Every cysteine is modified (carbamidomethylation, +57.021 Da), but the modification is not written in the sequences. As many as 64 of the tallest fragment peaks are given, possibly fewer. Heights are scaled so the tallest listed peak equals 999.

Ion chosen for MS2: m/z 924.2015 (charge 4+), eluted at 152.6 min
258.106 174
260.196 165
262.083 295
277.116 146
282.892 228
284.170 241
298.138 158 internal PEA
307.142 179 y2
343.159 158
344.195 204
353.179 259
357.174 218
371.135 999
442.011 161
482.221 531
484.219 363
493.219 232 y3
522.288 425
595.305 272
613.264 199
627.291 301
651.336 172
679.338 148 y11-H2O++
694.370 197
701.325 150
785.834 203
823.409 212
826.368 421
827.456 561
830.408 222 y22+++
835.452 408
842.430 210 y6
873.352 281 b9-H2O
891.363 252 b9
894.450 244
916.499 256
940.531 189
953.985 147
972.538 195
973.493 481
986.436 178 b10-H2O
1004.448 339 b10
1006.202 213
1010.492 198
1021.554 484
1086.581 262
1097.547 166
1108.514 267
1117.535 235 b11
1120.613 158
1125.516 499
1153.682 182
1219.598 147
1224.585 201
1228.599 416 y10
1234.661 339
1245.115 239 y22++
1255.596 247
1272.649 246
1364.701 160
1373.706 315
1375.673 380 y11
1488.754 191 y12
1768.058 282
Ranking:
1) MPSGLGCSTILSPEASAQFAAQIFGLTDHLVWCK at M+1 - 80%
2) MPSGLGCSTILSPEASAQFAAQ[Deamidated]IFGLTDHLVWCK - 5%
The 1 Da shift has two readings: isotope or deamidation.
Source protein: PurE domain-containing protein (PAICS, A0A671TYT7) | Location: 982-1015 | Organism: Sparus aurata | Observed mass: 3692.777 Da (M+1 peak)

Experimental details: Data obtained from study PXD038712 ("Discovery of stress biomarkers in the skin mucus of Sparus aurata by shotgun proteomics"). Sample organism: Sparus aurata. Conditions of this sample: material: skin mucus; treatment: hypoxia. Proteolytic enzyme: trypsin. Instrument: Q Exactive.